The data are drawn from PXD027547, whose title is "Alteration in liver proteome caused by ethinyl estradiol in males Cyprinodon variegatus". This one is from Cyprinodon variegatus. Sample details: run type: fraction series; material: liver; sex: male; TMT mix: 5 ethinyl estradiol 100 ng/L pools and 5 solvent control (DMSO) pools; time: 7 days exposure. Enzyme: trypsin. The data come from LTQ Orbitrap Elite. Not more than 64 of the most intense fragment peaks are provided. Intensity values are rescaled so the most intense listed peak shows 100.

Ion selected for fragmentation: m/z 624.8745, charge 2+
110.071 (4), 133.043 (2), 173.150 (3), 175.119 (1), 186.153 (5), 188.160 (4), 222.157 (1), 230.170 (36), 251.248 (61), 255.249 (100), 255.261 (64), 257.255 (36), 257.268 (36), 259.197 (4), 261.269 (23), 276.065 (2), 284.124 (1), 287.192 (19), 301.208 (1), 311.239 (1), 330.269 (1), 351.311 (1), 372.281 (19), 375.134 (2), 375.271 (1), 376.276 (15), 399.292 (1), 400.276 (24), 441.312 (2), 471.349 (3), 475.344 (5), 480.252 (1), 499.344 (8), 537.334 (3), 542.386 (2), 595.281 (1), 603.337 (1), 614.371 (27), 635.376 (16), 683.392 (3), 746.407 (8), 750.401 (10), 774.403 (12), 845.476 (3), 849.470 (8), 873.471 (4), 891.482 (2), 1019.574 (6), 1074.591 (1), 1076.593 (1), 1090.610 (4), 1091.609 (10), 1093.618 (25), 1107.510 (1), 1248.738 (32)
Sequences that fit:
1. [+229.1629]-GIVDC[+57.0215]VK[+229.1629] (confidence 0.99)
Mods: a TMT 6/10/11-plex tag on the N-terminus, carbamidomethylation on C5 and a TMT 6/10/11-plex tag on K7
Elemental formula: C49[13C]8H99N11[15N]2O15S
Mass error: +2.5 ppm
Bonds covered: 6 of 6
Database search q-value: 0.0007
Protein: Solute carrier family 25 member 1 (A0A3Q2DTK1)
Protein positions: 72-78
Precursor neutral mass: 1247.734 Da
Fragment assignments:
imm C(cam)	133.043
tag ion	230.170
a1	259.197
b1	287.192
a2	372.281
internal VDC[+57.0215]	375.134
y1	376.276
b2	400.276
a3	471.349
y2	475.344
b3	499.344
b4	614.371
y3	635.376
a5	746.407
y4	750.401
b5	774.403
a6	845.476
y5	849.470
b6	873.471
p	1248.738